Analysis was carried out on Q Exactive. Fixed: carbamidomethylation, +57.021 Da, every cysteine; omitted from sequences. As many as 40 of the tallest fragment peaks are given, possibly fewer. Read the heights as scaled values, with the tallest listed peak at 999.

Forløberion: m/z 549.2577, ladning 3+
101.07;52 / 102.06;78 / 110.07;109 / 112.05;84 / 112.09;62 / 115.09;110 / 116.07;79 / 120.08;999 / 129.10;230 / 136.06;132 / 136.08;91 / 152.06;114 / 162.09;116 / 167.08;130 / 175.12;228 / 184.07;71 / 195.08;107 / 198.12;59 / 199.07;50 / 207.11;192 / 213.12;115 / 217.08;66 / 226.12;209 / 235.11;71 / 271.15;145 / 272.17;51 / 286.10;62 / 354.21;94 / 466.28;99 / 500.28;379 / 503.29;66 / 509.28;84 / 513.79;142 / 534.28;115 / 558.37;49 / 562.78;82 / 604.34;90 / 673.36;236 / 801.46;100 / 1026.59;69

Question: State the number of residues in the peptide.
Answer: 15 residues.

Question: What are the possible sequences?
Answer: FSESAPQKS[Phospho]TSGIAR
Confidence: 95%

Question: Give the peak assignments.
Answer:
101.07	Imm-Q
102.06	Imm-E
112.09	Imm-R-NH3
120.08	Imm-F
175.12	y1+
198.12	internal-PQ-CO
199.07	internal-SE-H2O
207.11	a2+
217.08	internal-SE
226.12	internal-PQ
235.11	b2+
354.21	internal-PQK
503.29	y5+
513.79	y10-H3PO4++
562.78	y10++
604.34	y6+
673.36	y7-H3PO4+
801.46	y8-H3PO4+

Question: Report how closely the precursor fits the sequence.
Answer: Referenced to the computed m/z of 549.2576, the error is +0.2 ppm.

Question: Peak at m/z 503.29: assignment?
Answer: Ion y5+ is the peak at m/z 503.29: the last 5 residues (SGIAR), charge 1+.